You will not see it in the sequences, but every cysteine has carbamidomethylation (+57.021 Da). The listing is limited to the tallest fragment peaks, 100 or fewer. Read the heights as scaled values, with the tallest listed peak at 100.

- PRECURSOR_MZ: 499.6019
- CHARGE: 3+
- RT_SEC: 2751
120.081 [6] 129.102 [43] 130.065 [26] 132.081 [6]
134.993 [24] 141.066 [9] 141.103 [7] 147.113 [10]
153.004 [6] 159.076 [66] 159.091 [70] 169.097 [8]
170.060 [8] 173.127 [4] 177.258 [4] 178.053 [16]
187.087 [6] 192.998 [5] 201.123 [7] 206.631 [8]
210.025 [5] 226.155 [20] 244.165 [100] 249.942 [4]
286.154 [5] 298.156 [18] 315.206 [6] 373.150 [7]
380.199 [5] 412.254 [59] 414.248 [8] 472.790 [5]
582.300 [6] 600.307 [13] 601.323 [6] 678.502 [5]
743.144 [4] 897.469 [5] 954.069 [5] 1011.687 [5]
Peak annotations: 147.113 (y1), 244.165 (y2), 315.206 (y3), 412.254 (y4), 206.631 (y4 2+), 897.469 (y8), 373.150 (b3), 600.307 (b5), 129.102 (y1-H2O), 226.155 (y2-H2O), 582.300 (b5-H2O), 159.076 (a2), 141.103 (int. PA-CO), 169.097 (int. PA), 286.154 (int. VW), 414.248 (int. WKV), 159.091 (Imm-W)
Peptide call: DAWKVWADIPAPK
Estimated confidence: high, 99%
Other candidates: none in contention
Elemental formula: C72H105N17O18; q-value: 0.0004; From protein: Alpha-aminoadipic semialdehyde dehydrogenase (AL7A1, B5X0S9); Species: Salmo salar; Precursor neutral mass: 1495.784 Da

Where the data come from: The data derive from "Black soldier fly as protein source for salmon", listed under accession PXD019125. Organism(s): Salmo salar. Digestion of the proteins employed trypsin. Fragmentation: HCD; instrument: Q Exactive.